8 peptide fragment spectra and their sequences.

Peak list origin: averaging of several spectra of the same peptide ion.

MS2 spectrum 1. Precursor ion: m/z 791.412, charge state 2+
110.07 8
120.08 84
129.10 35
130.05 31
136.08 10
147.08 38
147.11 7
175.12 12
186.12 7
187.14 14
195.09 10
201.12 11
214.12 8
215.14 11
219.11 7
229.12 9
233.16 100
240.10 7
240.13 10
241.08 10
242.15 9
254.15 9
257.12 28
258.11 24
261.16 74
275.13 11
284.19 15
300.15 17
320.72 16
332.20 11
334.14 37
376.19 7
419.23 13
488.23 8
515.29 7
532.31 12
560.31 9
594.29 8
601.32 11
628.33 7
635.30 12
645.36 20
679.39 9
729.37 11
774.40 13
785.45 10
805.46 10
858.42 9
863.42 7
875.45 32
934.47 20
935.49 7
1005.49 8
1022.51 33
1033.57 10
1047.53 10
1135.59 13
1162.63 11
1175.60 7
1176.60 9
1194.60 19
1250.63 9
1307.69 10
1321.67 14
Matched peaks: 147.08 = y1, 275.13 = y2, 645.36 = y5, 774.40 = y6, 875.45 = y7, 1022.51 = y8, 1135.59 = y9, 1250.63 = y10, 1321.67 = y11, 261.16 = b2, 332.20 = b3, 560.31 = b5, 1194.60 = b10, 1307.69 = b11, 130.05 = y1-NH3, 257.12 = y2-H2O, 258.11 = y2-NH3, 628.33 = y5-NH3, 858.42 = y7-NH3, 1005.49 = y8-NH3, 1176.60 = b10-H2O, 233.16 = a2, 532.31 = a5, 201.12 = DL-CO internal, 219.11 = FA internal, 229.12 = DL internal, 242.15 = LQ internal, 300.15 = ADL internal, 334.14 = FAD internal, 376.19 = DLF internal, 488.23 = TEKE internal, 120.08 = immonium F
First choice: LFADLFTEKELQQ 99%
Theoretical neutral mass: 1580.8086 Da

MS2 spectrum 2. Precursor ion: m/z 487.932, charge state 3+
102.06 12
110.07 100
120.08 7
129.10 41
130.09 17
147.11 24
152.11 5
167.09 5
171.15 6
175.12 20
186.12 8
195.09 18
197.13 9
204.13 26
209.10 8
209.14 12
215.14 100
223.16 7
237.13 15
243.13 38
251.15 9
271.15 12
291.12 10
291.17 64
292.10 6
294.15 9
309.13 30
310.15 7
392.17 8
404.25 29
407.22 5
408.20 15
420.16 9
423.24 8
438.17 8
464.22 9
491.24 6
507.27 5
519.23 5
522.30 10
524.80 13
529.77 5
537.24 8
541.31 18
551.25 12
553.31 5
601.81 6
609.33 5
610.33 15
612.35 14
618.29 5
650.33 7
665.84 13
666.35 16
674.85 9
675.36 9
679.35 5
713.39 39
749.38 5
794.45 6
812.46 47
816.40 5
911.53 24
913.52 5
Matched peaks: 147.11 = y1, 204.13 = y2, 291.17 = y3, 404.25 = y4, 541.31 = y5, 271.15 = y5²⁺, 612.35 = y6, 713.39 = y7, 812.46 = y8, 911.53 = y9, 524.80 = y10²⁺, 553.31 = y11²⁺, 610.33 = y12²⁺, 407.22 = y12³⁺, 674.85 = y13²⁺, 243.13 = b2, 551.25 = b5, 650.33 = b6, 529.77 = b10²⁺, 129.10 = y1-H2O, 130.09 = y1-NH3, 186.12 = y2-H2O, 794.45 = y8-H2O, 601.81 = y12-NH3²⁺, 665.84 = y13-H2O²⁺, 666.35 = y13-NH3²⁺, 215.14 = a2, 167.09 = GH-CO internal, 195.09 = GH internal, 209.10 = AH internal, 209.14 = HV-CO internal, 223.16 = HI-CO internal, 237.13 = HV internal, 251.15 = HI internal, 294.15 = GHV internal, 309.13 = NGH internal, 310.15 = TAH internal, 408.20 = NGHV internal, 423.24 = TAHI internal, 438.17 = ENGH internal, 102.06 = immonium E, 110.07 = immonium H, 675.36 = y13²⁺ 13C
First choice: LENGHVVTAHISGK 99%
Theoretical neutral mass: 1460.7736 Da

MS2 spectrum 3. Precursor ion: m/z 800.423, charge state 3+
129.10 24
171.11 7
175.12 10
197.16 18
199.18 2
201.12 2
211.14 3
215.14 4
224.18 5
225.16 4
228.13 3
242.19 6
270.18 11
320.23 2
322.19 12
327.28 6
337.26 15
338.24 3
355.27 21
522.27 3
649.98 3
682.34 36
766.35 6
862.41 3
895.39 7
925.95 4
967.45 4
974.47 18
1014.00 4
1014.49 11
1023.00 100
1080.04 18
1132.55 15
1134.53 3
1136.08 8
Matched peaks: 175.12 = y1, 322.19 = y2, 522.27 = y4, 1134.53 = y10, 925.95 = y16²⁺, 974.47 = y17²⁺, 1023.00 = y18²⁺, 682.34 = y18³⁺, 1136.08 = y20²⁺, 242.19 = b2, 355.27 = b3, 1014.00 = y18-H2O²⁺, 1014.49 = y18-NH3²⁺, 224.18 = b2-H2O, 225.16 = b2-NH3, 337.26 = b3-H2O, 338.24 = b3-NH3, 327.28 = a3, 211.14 = IP internal
First choice: KLIPPSQTFPRPAPMSEAEFR 90%
Theoretical neutral mass: 2398.2467 Da

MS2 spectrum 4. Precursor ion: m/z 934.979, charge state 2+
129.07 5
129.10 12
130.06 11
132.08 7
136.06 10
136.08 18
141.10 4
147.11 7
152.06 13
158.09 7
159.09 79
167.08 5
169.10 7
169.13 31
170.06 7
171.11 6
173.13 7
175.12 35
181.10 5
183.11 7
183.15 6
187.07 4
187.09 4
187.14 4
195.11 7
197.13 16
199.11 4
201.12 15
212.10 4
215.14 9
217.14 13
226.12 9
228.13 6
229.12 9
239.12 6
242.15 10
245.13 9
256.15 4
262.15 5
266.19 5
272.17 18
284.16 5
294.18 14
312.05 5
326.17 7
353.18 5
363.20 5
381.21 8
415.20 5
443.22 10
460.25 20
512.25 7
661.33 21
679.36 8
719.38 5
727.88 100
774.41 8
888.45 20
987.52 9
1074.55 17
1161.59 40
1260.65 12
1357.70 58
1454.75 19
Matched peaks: 175.12 = y1, 262.15 = y2, 363.20 = y3, 460.25 = y4, 661.33 = y6, 774.41 = y7, 888.45 = y8, 987.52 = y9, 1074.55 = y10, 1161.59 = y11, 1260.65 = y12, 1357.70 = y13, 679.36 = y13²⁺, 1454.75 = y14, 727.88 = y14²⁺, 229.12 = b2, 415.20 = b3, 512.25 = b4, 158.09 = y1-NH3, 443.22 = y4-NH3, 719.38 = y14-NH3²⁺, 201.12 = a2, 169.13 = PV-CO internal, 171.11 = PT-CO internal, 181.10 = PT-H2O internal, 195.11 = PP internal, 197.13 = PV internal, 199.11 = PT internal, 212.10 = NP internal, 228.13 = NI internal, 284.16 = PVS internal, 294.18 = PPV internal, 381.21 = PPVS internal, 159.09 = immonium W
First choice: LDWPPVSSVNISNPTSR 99%
Theoretical neutral mass: 1867.9428 Da

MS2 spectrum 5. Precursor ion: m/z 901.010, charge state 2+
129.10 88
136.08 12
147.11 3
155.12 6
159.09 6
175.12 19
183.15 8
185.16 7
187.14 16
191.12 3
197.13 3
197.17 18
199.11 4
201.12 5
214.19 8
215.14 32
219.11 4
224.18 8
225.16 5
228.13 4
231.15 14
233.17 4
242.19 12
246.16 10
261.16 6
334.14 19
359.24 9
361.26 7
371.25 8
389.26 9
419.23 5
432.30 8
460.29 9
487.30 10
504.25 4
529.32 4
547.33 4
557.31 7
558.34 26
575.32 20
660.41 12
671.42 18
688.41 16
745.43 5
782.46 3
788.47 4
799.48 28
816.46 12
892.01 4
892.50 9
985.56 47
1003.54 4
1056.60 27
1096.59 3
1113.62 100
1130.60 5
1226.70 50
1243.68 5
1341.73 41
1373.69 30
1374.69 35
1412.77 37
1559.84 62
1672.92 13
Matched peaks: 175.12 = y1, 246.16 = y2, 359.24 = y3, 487.30 = y4, 558.34 = y5, 671.42 = y6, 799.48 = y7, 985.56 = y8, 1056.60 = y9, 1113.62 = y10, 557.31 = y10²⁺, 1226.70 = y11, 1341.73 = y12, 1412.77 = y13, 1559.84 = y14, 1672.92 = y15, 242.19 = b2, 389.26 = b3, 460.29 = b4, 575.32 = b5, 688.41 = b6, 745.43 = b7, 816.46 = b8, 1130.60 = b10, 1243.68 = b11, 782.46 = y7-NH3, 1096.59 = y10-NH3, 224.18 = b2-H2O, 225.16 = b2-NH3, 371.25 = b3-H2O, 214.19 = a2, 361.26 = a3, 432.30 = a4, 547.33 = a5, 660.41 = a6, 788.47 = a8, 892.01 = p-H2O²⁺, 892.50 = p-NH3²⁺, 191.12 = FA-CO internal, 219.11 = FA internal, 233.17 = IF-CO internal, 261.16 = IF internal, 334.14 = FAD internal, 159.09 = immonium W
First choice: KIFADLGAWQIAQLAR 99%
Theoretical neutral mass: 1800.0046 Da

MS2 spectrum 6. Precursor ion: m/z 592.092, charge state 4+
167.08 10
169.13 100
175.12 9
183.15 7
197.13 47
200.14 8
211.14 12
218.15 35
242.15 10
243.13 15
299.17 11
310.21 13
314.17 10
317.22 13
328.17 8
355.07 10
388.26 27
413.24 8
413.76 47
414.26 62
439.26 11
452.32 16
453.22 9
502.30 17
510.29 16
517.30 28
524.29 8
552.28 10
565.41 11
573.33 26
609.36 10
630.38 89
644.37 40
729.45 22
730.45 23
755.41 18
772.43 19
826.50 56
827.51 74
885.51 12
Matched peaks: 218.15 = y2, 317.22 = y3, 502.30 = y5, 573.33 = y6, 644.37 = y7, 772.43 = y8, 885.51 = y9, 452.32 = b4, 565.41 = b5, 200.14 = y2-H2O, 755.41 = y8-NH3, 328.17 = AAAN internal
First choice: KPLIISGTNAGSLEVIQAAANVAK 90%
Theoretical neutral mass: 2364.3377 Da

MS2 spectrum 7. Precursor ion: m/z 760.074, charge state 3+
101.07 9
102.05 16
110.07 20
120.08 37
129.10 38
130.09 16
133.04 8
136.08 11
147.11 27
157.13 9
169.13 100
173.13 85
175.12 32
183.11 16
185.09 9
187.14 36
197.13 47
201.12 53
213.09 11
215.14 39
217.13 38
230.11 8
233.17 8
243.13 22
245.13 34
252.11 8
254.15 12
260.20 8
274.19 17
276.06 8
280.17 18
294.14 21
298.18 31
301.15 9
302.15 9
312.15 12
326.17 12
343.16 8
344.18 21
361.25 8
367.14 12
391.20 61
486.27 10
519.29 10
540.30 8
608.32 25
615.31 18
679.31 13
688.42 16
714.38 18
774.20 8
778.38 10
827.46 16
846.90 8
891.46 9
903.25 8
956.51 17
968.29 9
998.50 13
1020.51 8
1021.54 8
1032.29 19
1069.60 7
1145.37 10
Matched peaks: 294.14 = y3, 391.20 = y4, 519.29 = y5, 998.50 = y9, 326.17 = b3, 201.12 = a2, 298.18 = a3, 301.15 = TQA internal, 302.15 = PFG internal, 312.15 = DPV internal, 343.16 = NDL internal, 344.18 = TLE internal, 367.14 = HND internal, 540.30 = PVTLE internal, 101.07 = immonium Q, 102.05 = immonium E, 110.07 = immonium H, 120.08 = immonium F
First choice: LDPVTLEVTQAIHNDLKPFGA 90%
Theoretical neutral mass: 2277.2005 Da

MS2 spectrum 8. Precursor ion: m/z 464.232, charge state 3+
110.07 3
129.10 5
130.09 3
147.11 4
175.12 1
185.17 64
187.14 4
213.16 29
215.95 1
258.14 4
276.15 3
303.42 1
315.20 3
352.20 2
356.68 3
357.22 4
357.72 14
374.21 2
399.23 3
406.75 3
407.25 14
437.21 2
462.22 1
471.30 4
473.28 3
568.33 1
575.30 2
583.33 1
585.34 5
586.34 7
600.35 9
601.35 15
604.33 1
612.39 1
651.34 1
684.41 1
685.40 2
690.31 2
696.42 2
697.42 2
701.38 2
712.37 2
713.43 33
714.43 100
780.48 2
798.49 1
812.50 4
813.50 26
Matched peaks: 175.12 = y1, 374.21 = y3, 473.28 = y4, 604.33 = y5, 701.38 = y6, 690.31 = b6
First choice: KVEM[Oxidation]ADPMVAQR 90%
Theoretical neutral mass: 1389.6745 Da

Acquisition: Sample source (organism): Escherichia coli. Fragmentation | HCD.